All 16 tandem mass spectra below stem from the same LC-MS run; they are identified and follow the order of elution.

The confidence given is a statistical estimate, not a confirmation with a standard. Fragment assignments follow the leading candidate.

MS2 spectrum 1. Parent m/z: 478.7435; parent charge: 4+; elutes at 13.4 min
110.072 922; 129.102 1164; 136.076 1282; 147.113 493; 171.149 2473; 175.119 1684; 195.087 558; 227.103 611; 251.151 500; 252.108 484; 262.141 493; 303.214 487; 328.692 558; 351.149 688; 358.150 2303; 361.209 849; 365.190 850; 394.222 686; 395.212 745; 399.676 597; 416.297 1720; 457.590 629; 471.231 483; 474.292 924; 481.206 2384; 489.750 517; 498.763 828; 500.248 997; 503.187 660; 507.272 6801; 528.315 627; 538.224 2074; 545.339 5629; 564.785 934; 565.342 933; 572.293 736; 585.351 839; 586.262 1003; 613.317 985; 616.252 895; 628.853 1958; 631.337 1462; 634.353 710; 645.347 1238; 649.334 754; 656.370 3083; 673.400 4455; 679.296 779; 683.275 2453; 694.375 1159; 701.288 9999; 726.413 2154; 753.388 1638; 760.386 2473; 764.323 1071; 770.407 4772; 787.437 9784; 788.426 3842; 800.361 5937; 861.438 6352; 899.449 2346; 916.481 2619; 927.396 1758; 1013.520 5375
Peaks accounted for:
y_1 175.119
y_2 303.214
y_3 416.297
y_4 545.339
y_5 673.400
y_6 787.437
y_6 2+ 394.222
y_7 916.481
y_8 2+ 507.272
y_9 2+ 564.785
y_4-NH3 528.315
y_5-NH3 656.370
y_5-NH3 2+ 328.692
y_6-NH3 770.407
y_7-NH3 899.449
y_8-NH3 2+ 498.763
a_2 171.149
internal GH 195.087
internal PE 227.103
internal HL 251.151
internal YGH 358.150
internal YGHL 471.231
internal HLDD 481.206
imm. H 110.072
imm. Y 136.076
First choice: VVYGHLDDPENQELKR, probability 0.99
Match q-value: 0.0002

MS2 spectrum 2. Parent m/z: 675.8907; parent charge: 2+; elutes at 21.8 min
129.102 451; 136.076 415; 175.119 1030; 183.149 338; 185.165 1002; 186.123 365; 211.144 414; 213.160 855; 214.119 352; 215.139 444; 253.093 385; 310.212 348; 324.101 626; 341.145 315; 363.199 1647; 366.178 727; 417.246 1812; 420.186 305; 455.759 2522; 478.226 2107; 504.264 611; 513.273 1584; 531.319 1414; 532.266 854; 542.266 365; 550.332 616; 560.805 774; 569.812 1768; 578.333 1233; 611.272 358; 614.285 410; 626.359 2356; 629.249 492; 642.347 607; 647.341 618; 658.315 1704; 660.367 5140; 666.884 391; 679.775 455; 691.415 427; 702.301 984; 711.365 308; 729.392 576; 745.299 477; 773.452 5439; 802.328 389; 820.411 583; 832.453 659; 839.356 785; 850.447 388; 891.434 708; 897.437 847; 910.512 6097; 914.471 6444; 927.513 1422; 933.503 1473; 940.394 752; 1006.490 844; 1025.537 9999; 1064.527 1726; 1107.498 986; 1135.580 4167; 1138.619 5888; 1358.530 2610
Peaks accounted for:
y_1 175.119
y_3 417.246
y_5 660.367
y_6 773.452
y_7 910.512
y_7 2+ 455.759
y_8 1025.537
y_8 2+ 513.273
y_9 1138.619
y_9 2+ 569.812
y_10 2+ 626.359
b_2 213.160
b_5 578.333
b_6 691.415
y_8-H2O 2+ 504.264
y_9-H2O 2+ 560.805
a_2 185.165
a_5 550.332
precursor-H2O 2+ 666.884
internal DH 253.093
internal IDH 366.178
First choice: VLIDHIKDLER, probability 0.99
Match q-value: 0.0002

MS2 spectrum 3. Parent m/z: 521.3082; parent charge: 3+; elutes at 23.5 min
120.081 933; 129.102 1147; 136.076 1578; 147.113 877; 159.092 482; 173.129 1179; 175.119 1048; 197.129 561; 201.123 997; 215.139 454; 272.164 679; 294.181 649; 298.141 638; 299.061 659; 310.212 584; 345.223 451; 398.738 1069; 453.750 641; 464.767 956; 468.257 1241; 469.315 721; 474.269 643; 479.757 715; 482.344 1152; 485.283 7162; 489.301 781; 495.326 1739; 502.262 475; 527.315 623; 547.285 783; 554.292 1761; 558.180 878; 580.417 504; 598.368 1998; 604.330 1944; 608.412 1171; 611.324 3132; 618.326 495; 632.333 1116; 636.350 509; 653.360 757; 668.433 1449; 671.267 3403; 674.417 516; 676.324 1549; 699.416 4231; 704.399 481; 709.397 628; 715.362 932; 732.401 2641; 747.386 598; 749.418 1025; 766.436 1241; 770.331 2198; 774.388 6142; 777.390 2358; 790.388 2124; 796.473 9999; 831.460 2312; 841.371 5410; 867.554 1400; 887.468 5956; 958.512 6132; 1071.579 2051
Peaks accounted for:
y_1 175.119
y_4 485.283
y_5 598.368
y_6 699.416
y_7 796.473
y_7 2+ 398.738
b_4 469.315
y_4-NH3 468.257
b_7-NH3 749.418
b_9-NH3 2+ 474.269
b_12-NH3 2+ 636.350
internal PAE 298.141
First choice: LNKLPAEPTIPNVR, probability 0.90
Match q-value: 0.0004
Another precursor seems to contribute: SGSTGPLAIYHEGLR, charge 3, m/z 519.94; its peaks: y_3 345.223, y_5 611.324, y_6 774.388, y_7 887.468, y_8 958.512

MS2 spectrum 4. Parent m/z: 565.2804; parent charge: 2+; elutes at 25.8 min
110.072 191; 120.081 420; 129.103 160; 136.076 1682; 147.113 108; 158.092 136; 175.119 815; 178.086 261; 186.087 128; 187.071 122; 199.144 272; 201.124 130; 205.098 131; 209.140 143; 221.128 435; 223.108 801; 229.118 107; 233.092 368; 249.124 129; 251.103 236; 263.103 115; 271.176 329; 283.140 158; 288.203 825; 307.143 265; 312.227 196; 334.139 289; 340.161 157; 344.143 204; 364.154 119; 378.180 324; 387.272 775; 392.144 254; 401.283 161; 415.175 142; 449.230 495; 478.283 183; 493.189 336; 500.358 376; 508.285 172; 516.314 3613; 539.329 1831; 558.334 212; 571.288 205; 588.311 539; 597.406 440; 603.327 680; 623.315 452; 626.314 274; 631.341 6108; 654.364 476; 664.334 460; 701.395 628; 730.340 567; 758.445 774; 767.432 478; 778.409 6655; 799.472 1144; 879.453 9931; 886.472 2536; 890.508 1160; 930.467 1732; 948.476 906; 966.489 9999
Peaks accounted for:
y_1 175.119
y_2 288.203
y_3 387.272
y_4 516.314
y_5 631.341
y_6 778.409
y_7 879.453
y_8 966.489
b_2 251.103
y_1-NH3 158.092
y_2-NH3 271.176
y_8-H2O 948.476
b_2-H2O 233.092
b_3-H2O 334.139
a_2 223.108
internal EV-CO 201.124
internal TF-CO 221.128
internal EV 229.118
internal TF 249.124
internal FD 263.103
internal DEV 344.143
internal FDE 392.144
internal TFDE 493.189
imm. F 120.081
imm. Y 136.076
First choice: YSTFDEVIR, probability 0.99
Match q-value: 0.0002

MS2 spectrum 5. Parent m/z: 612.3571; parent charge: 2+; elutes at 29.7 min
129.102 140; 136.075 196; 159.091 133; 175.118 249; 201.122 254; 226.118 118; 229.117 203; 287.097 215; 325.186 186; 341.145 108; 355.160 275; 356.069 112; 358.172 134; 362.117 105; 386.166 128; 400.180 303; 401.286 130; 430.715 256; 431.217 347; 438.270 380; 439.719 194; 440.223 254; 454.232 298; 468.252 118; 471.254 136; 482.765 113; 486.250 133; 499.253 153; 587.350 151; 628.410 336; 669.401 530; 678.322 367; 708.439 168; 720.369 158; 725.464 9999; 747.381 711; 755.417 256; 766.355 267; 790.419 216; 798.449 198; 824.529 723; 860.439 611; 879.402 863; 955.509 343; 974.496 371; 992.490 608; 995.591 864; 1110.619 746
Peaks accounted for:
y_1 175.118
y_3 401.286
y_6 628.410
y_7 725.464
y_8 824.529
y_10 995.591
y_11 1110.619
b_2 229.117
b_4 400.180
b_5 499.253
y_7-NH3 708.439
a_2 201.122
a_5 471.254
internal PGA 226.118
internal DGN 287.097
internal VPGA 325.186
internal DGNV 386.166
internal PGAVL 438.270
First choice: LDGNVPGAVLIR, probability 0.99
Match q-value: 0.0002

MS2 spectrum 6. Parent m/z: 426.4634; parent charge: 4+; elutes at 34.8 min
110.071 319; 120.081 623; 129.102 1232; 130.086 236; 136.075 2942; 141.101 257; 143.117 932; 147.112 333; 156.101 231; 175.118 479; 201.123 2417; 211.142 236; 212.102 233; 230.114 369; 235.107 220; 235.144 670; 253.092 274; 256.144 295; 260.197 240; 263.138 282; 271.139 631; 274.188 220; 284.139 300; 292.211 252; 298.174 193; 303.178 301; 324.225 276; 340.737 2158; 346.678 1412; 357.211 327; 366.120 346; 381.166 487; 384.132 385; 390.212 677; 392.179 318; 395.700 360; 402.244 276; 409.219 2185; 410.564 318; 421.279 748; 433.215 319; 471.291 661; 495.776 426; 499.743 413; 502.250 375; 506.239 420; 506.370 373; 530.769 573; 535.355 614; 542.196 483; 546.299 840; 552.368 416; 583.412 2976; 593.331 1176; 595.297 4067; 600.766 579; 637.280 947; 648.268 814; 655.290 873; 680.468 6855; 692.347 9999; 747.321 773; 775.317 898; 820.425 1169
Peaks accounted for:
y_1 175.118
y_3 409.219
y_4 595.297
y_5 692.347
y_5 2+ 346.678
y_8 2+ 495.776
y_9 2+ 546.299
a_2 201.123
internal MDH 384.132
imm. H 110.071
imm. F 120.081
First choice: DIMDHTGIKPWFSR, probability 0.90
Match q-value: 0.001

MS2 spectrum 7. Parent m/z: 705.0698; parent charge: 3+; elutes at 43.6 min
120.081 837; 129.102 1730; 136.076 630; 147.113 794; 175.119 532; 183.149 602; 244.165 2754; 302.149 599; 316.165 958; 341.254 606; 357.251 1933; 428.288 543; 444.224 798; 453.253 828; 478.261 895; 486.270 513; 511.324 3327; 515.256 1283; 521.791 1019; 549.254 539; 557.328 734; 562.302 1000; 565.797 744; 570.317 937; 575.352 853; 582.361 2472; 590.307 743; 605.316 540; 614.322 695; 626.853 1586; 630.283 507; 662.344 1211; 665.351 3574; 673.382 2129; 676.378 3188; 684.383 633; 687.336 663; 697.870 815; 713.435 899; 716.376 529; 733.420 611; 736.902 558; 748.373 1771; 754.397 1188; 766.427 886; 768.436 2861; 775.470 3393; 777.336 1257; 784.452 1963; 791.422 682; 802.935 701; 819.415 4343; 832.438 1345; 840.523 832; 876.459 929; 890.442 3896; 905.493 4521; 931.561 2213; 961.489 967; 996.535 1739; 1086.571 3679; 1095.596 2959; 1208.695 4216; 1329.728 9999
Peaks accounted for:
y_1 147.113
y_2 244.165
y_3 357.251
y_5 511.324
y_6 582.361
y_7 768.436
y_8 905.493
y_8 2+ 453.253
y_12 1329.728
b_3 341.254
b_7 713.435
b_12 1208.695
b_13 2+ 673.382
b_14 2+ 766.427
y_1-H2O 129.102
internal GPF 302.149
internal PFA 316.165
internal PDVIHW 748.373
imm. F 120.081
First choice: KVIGPFAAPDVIHWAPGLPK, probability 0.99
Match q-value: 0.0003

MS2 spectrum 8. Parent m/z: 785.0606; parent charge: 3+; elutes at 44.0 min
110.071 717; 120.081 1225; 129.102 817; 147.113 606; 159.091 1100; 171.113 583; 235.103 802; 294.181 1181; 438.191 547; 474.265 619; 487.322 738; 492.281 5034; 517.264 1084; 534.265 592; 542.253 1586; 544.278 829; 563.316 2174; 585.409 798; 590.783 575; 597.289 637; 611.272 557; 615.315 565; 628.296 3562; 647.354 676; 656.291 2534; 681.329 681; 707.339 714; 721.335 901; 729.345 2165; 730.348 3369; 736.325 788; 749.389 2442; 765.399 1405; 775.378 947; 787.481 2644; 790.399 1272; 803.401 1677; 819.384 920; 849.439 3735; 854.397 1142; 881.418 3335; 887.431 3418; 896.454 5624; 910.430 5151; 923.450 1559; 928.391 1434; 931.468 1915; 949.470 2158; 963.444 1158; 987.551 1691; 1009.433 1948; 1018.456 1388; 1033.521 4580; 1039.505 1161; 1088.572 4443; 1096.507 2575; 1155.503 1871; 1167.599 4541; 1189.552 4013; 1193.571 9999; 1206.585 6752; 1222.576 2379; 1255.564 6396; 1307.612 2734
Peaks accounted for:
y_1 147.113
y_2 294.181
y_4 492.281
y_5 563.316
y_6 749.389
y_7 896.454
y_8 1033.521
y_8 2+ 517.264
y_13 2+ 765.399
y_15 2+ 849.439
b_5 656.291
b_8 881.418
b_13 2+ 729.345
y_1-H2O 129.102
y_4-H2O 474.265
y_10-H2O 2+ 615.315
b_6-NH3 736.325
b_11-H2O 1189.552
b_15-NH3 2+ 887.431
a_5 628.296
imm. H 110.071
imm. F 120.081
imm. W 159.091
First choice: AFWNHPAGPQTIHFWAPTFK, probability 0.99
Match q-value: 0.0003

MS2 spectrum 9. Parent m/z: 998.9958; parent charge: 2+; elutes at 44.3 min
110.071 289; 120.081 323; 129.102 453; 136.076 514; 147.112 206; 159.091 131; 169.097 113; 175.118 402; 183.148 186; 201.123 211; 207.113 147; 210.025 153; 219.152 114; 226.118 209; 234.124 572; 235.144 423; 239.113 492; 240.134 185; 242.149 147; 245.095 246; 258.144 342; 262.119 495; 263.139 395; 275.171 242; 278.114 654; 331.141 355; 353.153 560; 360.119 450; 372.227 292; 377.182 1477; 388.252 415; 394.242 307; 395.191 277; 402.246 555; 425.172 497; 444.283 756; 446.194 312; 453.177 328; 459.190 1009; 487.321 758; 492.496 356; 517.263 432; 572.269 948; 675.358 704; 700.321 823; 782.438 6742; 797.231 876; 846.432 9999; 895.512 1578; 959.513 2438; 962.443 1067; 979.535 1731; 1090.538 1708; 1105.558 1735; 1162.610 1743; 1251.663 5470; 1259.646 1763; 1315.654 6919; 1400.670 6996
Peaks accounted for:
y_1 147.112
y_2 275.171
y_3 388.252
y_4 487.321
y_7 846.432
y_8 959.513
y_9 1090.538
y_12 1315.654
b_2 263.139
b_3 377.182
y_1-H2O 129.102
y_2-NH3 258.144
y_7-CH4SO 782.438
y_12-CH4SO 1251.663
a_2 235.144
internal AGP 226.118
internal PM[Oxidation]D 360.119
internal PM[Oxidation]DV 459.190
internal PM[Oxidation]DVL 572.269
imm. F 120.081
imm. Y 136.076
First choice: VYNFSAGPAMLPM[Oxidation]DVLQK, probability 0.99
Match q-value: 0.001

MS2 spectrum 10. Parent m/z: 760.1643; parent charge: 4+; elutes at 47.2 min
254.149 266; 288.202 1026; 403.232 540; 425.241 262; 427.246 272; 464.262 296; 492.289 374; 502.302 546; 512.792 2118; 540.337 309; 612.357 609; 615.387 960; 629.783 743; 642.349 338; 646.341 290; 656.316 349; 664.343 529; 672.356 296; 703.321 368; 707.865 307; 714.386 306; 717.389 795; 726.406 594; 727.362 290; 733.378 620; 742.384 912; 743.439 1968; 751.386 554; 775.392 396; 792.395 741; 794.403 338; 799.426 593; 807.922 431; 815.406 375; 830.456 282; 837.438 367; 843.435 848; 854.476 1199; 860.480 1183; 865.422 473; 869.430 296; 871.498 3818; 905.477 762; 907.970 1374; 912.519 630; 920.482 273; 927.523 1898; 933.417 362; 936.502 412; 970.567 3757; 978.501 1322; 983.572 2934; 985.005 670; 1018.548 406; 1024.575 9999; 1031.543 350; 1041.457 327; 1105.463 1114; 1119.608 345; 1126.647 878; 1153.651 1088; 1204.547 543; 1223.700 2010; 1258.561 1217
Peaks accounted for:
y_2 288.202
y_3 403.232
y_4 502.302
y_5 615.387
y_6 743.439
y_7 871.498
y_8 970.567
y_10 1126.647
y_11 1223.700
y_11 2+ 612.357
y_17 2+ 912.519
y_21 2+ 1119.608
b_6 672.356
b_14 2+ 751.386
b_15 2+ 807.922
b_16 2+ 843.435
b_17 2+ 907.970
b_19 2+ 985.005
y_6-NH3 726.406
y_7-NH3 854.476
y_7-H2O 2+ 427.246
b_9-H2O 1024.575
b_9-H2O 2+ 512.792
b_14-H2O 2+ 742.384
b_15-NH3 2+ 799.426
internal PGV 254.149
First choice: IATKEEKELGDVSTLAEPGVVQQLVDLR, probability 0.99
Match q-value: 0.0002

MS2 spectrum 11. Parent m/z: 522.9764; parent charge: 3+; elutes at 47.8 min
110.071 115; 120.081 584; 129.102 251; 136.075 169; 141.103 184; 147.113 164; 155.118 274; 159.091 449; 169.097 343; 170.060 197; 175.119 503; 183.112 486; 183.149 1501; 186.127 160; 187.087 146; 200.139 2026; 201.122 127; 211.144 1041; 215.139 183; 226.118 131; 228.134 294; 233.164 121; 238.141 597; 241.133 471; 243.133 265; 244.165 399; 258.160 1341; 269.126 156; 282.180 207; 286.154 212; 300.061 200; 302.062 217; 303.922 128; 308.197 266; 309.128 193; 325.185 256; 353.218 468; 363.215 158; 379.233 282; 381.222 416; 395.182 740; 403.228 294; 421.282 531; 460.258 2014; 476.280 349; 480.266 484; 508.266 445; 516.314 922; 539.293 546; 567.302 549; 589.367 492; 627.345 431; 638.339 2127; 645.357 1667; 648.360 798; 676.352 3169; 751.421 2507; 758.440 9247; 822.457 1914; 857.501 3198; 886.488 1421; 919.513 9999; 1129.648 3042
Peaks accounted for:
y_1 147.113
y_2 244.165
y_3 381.222
y_4 567.302
y_5 638.339
y_6 751.421
y_7 822.457
y_8 919.513
y_8 2+ 460.258
y_10 1129.648
b_2 228.134
b_3 325.185
y_1-H2O 129.102
y_3-H2O 363.215
a_2 200.139
internal PA-CO 141.103
internal PA 169.097
internal LP-CO 183.149
internal LP 211.144
internal LPA 282.180
internal PLP 308.197
internal PAIA 353.218
internal PLPA 379.233
internal AWH 395.182
internal LPLP 421.282
internal IAWH 508.266
internal PAIAW 539.293
internal PLPLPA 589.367
internal PAIAWH 676.352
imm. H 110.071
imm. W 159.091
First choice: NLPLPLPAIAWHPK, probability 0.99
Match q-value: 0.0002

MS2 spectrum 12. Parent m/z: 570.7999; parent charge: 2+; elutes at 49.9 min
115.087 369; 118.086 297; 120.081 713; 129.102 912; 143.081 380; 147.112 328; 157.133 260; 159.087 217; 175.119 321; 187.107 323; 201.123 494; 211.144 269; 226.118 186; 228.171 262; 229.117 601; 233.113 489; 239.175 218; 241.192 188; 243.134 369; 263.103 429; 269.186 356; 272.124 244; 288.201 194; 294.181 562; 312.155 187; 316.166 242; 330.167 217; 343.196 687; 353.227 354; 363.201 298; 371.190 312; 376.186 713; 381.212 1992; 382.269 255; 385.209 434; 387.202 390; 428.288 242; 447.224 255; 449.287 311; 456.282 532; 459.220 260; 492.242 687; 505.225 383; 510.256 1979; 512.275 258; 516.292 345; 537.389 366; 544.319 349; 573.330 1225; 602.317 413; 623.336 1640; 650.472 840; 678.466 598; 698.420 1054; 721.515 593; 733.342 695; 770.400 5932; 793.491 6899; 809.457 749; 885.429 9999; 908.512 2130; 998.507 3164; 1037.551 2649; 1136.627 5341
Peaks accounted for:
y_1 147.112
y_2 294.181
y_3 381.212
y_4 510.256
y_5 623.336
y_6 770.400
y_7 885.429
y_8 998.507
b_2 143.081
b_4 371.190
y_1-H2O 129.102
y_3-H2O 363.201
y_4-H2O 492.242
a_2 115.087
a_3 228.171
a_4 343.196
internal LD-CO 201.123
internal LD 229.117
internal LE 243.134
internal DF 263.103
internal LES-H2O 312.155
internal LES 330.167
internal LDF 376.186
internal ALDF 447.224
internal DFLE 505.225
imm. F 120.081
First choice: AALDFLESFK, probability 0.99
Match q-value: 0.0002

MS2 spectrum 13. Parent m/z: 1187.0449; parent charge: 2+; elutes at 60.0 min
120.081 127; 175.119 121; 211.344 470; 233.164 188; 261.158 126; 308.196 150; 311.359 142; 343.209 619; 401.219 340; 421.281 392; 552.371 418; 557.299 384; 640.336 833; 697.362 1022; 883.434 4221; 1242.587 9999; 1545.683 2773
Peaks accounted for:
y_1 175.119
y_3 343.209
y_6 640.336
y_7 697.362
y_8 883.434
y_11 1242.587
y_14 1545.683
b_2 261.158
b_4-H2O 401.219
a_2 233.164
imm. F 120.081
First choice: FLGTFDFSSEPFDWGPAEPAR, probability 0.90
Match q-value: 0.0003

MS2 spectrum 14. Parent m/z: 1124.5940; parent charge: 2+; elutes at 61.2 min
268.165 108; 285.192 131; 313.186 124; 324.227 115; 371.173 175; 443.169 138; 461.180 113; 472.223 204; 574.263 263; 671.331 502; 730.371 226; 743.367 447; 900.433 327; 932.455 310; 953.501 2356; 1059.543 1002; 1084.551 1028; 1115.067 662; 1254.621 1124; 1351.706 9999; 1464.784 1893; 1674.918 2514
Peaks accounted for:
y_7 743.367
y_9 953.501
y_10 1084.551
y_13 1351.706
y_14 1464.784
y_16 1674.918
b_4 313.186
b_6 574.263
a_4 285.192
internal LPG 268.165
internal PIL 324.227
internal C[Carbamidomethyl]PI 371.173
internal ITC[Carbamidomethyl]P 472.223
First choice: AAGITC[Carbamidomethyl]PILPGIMPIASYAGFK, probability 0.90
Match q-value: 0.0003

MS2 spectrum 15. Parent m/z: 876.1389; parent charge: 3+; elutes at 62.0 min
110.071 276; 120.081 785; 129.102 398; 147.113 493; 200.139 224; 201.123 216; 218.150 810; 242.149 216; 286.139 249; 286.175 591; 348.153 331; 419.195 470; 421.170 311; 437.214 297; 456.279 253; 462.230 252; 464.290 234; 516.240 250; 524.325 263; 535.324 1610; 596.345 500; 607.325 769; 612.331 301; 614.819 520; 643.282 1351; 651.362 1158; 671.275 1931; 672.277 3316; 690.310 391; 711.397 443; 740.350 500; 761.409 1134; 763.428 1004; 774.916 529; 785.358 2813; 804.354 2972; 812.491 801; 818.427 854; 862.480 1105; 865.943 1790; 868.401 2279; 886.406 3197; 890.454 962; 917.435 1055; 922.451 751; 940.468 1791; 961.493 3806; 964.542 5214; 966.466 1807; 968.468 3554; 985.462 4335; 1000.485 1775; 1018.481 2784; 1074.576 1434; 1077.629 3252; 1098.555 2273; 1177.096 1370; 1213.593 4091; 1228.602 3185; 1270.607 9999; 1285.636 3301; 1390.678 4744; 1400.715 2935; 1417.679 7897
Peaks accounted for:
y_1 147.113
y_4 462.230
y_6 690.310
y_7 804.354
y_8 917.435
y_9 1018.481
y_11 1228.602
y_11 2+ 614.819
y_12 1285.636
b_3 286.175
b_5 456.279
b_9 812.491
y_1-H2O 129.102
y_9-H2O 1000.485
First choice: TALLGLTAALSSELGPLTINNNNNSK, probability 0.90
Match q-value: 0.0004

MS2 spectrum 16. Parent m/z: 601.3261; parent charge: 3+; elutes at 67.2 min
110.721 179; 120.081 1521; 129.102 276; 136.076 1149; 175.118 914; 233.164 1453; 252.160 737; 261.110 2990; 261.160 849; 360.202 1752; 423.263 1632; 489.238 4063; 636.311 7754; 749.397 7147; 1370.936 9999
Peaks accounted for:
y_1 175.118
y_3 360.202
y_4 489.238
y_5 636.311
y_6 749.397
b_2 261.160
a_2 233.164
imm. F 120.081
imm. Y 136.076
First choice: FLGGLLFAYALFEANR, probability 0.90
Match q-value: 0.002

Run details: The biological source of the sample is Polytomella sp. SAG 198.80. Sample details: strain: SAG 198.80; material: cells; medium: HBP medium with butyrate (1 gC/L); time: exponential growth phase. The enzyme used for digestion was trypsin. MS/MS acquired on Q Exactive HF.